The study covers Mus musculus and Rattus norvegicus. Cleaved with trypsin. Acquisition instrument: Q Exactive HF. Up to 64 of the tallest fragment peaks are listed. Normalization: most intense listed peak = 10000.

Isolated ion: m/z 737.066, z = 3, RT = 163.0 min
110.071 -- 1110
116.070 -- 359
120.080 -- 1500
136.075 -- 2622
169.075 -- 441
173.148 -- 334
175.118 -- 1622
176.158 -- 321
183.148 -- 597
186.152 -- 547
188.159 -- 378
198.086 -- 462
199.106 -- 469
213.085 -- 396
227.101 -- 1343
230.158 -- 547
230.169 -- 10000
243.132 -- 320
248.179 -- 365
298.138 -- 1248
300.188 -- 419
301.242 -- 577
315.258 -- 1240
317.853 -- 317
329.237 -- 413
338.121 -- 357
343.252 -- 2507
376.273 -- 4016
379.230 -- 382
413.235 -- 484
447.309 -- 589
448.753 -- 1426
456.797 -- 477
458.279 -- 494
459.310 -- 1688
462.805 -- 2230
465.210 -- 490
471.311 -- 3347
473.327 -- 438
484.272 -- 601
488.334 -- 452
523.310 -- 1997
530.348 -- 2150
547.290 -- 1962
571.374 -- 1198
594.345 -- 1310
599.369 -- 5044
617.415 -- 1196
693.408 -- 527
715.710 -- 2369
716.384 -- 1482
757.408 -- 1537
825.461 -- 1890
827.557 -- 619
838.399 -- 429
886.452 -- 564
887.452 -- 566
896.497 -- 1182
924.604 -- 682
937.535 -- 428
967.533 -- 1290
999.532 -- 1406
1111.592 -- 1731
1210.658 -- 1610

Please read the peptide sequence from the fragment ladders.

The precursor ion (m/z 737.066, charge 3+) has a neutral mass of 2208.176 Da.

The y series is read from the C-terminus and starts from water plus a proton (19.018):
y1 376.273: +357.255 = K(+229.16)
y2 523.310: +147.037 = M(+15.99)
y3 594.345: +71.035 = A
y4 757.408: +163.063 = Y
y5 886.452: +129.044 = E
y6 999.532: +113.080 = L/I
Going from the last y ion to the whole peptide (MH+): 1209.65 = a gap of unknown composition

b ladder as read from the N-terminus, with a proton (1.007) as the base:
b1 343.252: +342.245 = L/I with the terminal +229.16
b2 471.311: +128.059 = Q
b3 599.369: +128.058 = Q
b5 825.461: +226.092 = a gap (could be E + P, in either order)
b6 896.497: +71.036 = A
b7 967.533: +71.036 = A
b9 1111.592: +144.059 = a gap (could be G + S, in either order)
b10 1210.658: +99.066 = V

These steps get as far as [TMT6plex]-LQQ<gap 226.092>AA<gap 144.059>VLEYAM[Oxidation]K[TMT6plex], leaving the gaps open. Any L could be I.

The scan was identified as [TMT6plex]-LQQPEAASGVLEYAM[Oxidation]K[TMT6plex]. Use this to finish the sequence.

PE weighs 226.095, for the gap of 226.092.
SG weighs 144.053, for the gap of 144.059.
Its calculated mass is 2208.187 Da, and the precursor gives 2208.176.

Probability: 0.99
Matched peaks:
| m/z | ion |
|---|---|
| 376.273 | y1 |
| 523.310 | y2 |
| 594.345 | y3 |
| 757.408 | y4 |
| 886.452 | y5 |
| 999.532 | y6 |
| 343.252 | b1 |
| 471.311 | b2 |
| 599.369 | b3 |
| 825.461 | b5 |
| 896.497 | b6 |
| 967.533 | b7 |
| 1111.592 | b9 |
| 1210.658 | b10 |
| 459.310 | y2-CH4SO |
| 530.348 | y3-CH4SO |
| 693.408 | y4-CH4SO |
| 315.258 | a1 |
| 571.374 | a3 |
| 199.106 | int. PE-CO |
| 227.101 | int. PE |
| 243.132 | int. LE |
| 298.138 | int. PEA |
| 136.075 | Imm-Y |
| 230.169 | tag ion |
| 887.452 | y5 iso1 |